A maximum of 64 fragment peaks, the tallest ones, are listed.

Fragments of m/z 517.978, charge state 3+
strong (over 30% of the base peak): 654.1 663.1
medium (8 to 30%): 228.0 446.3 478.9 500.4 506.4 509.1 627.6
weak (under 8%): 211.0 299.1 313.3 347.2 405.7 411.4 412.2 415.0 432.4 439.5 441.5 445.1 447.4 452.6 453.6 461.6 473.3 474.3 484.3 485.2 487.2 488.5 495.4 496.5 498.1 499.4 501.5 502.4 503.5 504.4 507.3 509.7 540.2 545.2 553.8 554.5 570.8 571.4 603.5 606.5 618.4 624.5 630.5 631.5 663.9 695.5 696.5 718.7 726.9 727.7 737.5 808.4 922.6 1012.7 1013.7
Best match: VQAIKPSPTLAVTAR, probability 99%
Chemical formula: C69H122N20O20
Theoretical neutral mass: 1550.9144 Da
Cleavages seen: 9 of 14
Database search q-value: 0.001
Observed mass: 1550.912 Da
Order not shown by the fragments: P6-T9, L10-A11, A14-R15
Peak labels: y13++ 663.1; b13++ 654.1; y4 446.3; b2 228.0; y5-NH3 500.4; y12++ 627.6; y14-H2O+++ 478.9; y3 347.2; b3 299.1; b4 412.2; b11++ 553.8; y11++ 570.8; b12++ 603.5; y6 630.5; y5-NH3 13C 501.5; y10 1012.7; y4 13C 447.4; y14++ 726.9; b5 540.2; b9 922.6; y6 13C 631.5; y10 13C 1013.7

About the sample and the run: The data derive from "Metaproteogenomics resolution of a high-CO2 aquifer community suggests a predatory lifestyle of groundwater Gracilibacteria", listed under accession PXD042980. Metaproteogenomics of a high-CO2 cold-water geyser groundwater community enriched in Gracilibacteria, sampled over a 12-day time series. Groundwater was sequentially filtered onto 0.2-µm and 0.1-µm filters; metaproteomes were measured for a time series of 0.2-µm filters, pooled size fractions and a bulk 0.1-µm filter to infer Gracilibacteria lifestyle from expressed proteins. The digest was prepared with trypsin. Peptides were fragmented with CID and the spectra were recorded on LTQ Orbitrap Elite. Fragment m/z values are accurate only to about 0.5.